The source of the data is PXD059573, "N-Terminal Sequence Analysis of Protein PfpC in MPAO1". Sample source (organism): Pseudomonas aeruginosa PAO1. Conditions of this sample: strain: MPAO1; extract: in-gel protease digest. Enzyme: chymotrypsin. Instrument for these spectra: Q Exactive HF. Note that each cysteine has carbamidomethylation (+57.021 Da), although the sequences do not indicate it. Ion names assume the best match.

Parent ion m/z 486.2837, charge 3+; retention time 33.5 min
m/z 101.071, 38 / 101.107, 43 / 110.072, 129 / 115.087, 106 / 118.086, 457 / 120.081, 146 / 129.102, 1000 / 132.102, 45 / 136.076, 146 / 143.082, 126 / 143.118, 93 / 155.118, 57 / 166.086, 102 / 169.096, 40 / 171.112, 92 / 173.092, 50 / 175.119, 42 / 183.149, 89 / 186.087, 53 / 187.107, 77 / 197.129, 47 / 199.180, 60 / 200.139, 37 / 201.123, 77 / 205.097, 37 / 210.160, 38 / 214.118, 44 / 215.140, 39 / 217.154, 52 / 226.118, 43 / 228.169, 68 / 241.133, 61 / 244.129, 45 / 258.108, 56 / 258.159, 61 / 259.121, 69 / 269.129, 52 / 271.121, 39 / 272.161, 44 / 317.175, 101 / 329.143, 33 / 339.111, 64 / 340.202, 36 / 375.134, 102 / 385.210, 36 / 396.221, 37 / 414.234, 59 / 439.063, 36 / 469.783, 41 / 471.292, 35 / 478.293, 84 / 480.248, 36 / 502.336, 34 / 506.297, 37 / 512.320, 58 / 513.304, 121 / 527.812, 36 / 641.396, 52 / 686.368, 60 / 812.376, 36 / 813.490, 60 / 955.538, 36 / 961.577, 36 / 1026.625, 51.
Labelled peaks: 118.086 [y1 +V], 217.154 [y2 +V], 228.169 [b2 +KV], 414.234 [b4 +AD], 513.304 [b5 +V], 641.396 [b6 +K], 813.490 [b8 +TA], 527.812 [b11^2 +VAA], 385.210 [y4-H2O], 210.160 [b2-H2O], 396.221 [b4-H2O], 101.107 [a1], 214.118 [int. AAA], 258.108 [int. AAD], 272.161 [int. TAV], 329.143 [int. AAAD]
Sequences that fit: {"KVADVKTAVAAADVV": 0.99}
Chemical formula: C64H113N17O21
Error: -0.3 ppm
Matched intensity: 24%
Backbone bonds with an ion: 8 of 14
Species: Pseudomonas aeruginosa
Cleavage: one end was not made by the enzyme
Stretches of unproven order: K1-V2, A3-D4, T7-A8, V9-A11, A12-D13